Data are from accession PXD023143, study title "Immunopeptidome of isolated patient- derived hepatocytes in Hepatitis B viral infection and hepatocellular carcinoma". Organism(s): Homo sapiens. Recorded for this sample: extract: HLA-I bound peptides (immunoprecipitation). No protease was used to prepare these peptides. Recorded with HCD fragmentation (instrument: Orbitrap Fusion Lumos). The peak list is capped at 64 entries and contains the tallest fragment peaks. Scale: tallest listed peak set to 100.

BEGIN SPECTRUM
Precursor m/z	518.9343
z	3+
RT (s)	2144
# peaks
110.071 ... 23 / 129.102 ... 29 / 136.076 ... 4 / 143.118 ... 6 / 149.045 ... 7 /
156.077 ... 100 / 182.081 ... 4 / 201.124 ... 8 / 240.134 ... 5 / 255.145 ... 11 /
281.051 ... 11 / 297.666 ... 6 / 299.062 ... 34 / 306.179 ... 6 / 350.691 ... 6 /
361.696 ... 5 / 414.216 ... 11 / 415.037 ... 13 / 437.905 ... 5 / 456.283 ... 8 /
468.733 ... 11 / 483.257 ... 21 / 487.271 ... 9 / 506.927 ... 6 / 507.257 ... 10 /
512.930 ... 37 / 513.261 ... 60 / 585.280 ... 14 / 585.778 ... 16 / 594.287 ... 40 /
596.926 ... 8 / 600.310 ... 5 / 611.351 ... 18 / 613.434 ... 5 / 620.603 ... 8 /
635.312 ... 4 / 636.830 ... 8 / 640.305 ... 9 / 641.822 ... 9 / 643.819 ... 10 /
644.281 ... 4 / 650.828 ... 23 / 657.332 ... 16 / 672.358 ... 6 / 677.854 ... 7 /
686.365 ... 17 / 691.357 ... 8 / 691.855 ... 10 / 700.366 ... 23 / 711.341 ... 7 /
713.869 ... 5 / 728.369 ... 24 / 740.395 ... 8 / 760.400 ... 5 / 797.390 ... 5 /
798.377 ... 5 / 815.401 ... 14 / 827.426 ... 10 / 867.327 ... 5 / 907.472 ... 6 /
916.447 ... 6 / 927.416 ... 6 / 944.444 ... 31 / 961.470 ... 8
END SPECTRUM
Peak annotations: y(1) 156.077; y(2) 255.145; y(4) 483.257; y(5) 611.351; y(5)(2+) 306.179; y(6) 740.395; y(7) 827.426; y(7)(2+) 414.216; y(12)(3+) 437.905; y(13)(2+) 713.869; b(5) 600.310; b(6) 657.332; b(7) 728.369; b(8) 815.401; b(9) 944.444; b(11)(2+) 594.287; b(12)(2+) 650.828; b(13)(2+) 700.366; y(5)-17(2+) 297.666; y(6)-18(2+) 361.696; b(6)-17 640.305; b(7)-17 711.341; b(8)-18 797.390; b(8)-17 798.377; b(9)-17 927.416; b(11)-18(2+) 585.280; b(11)-17(2+) 585.778; b(12)-18(2+) 641.822; b(13)-18(2+) 691.357; b(13)-17(2+) 691.855; a(9) 916.447; parent-18(3+) 512.930; parent-17(3+) 513.261; internal IS 201.124; internal KDIV 456.283; immonium H 110.071
Top candidate: QDRISGASEKDIVH (secure)
Molecular formula: C64H107N21O24
Monoisotopic mass: 1553.7798 Da
Precursor error: +0.8 ppm
Share of listed intensity explained: 71%
Protein's organism: Homo sapiens
Observed mass: 1553.781 Da
Stretches of unproven order: R3-S5